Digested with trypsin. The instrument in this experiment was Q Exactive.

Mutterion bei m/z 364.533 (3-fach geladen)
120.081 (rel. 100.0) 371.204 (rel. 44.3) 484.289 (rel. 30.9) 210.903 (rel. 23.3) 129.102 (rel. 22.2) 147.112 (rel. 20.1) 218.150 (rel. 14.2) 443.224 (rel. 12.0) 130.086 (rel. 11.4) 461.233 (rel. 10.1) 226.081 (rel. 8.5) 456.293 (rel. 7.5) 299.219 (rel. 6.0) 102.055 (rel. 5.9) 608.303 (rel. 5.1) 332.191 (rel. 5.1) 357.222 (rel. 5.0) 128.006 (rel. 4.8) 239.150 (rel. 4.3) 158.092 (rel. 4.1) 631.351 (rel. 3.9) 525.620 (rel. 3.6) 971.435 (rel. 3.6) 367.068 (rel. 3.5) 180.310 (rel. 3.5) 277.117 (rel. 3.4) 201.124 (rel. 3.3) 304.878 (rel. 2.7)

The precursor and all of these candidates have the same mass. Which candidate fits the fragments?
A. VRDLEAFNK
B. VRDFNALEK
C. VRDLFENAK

C: VRDLFENAK. b and y ions with a match: 4 for A, 2 for B and 8 for C.

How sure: high
Ion assignments: immonium E = 102.055 | b2-NH3²⁺ = 120.081 | y1-H2O = 129.102 | y1-NH3 = 130.086 | y1 = 147.112 | y2-NH3 = 201.124 | y2 = 218.150 | b2-NH3 = 239.150 | FE internal = 277.117 | y3 = 332.191 | b3 = 371.204 | y4-H2O = 443.224 | a4 = 456.293 | y4 = 461.233 | b4 = 484.289 | y5 = 608.303 | b5 = 631.351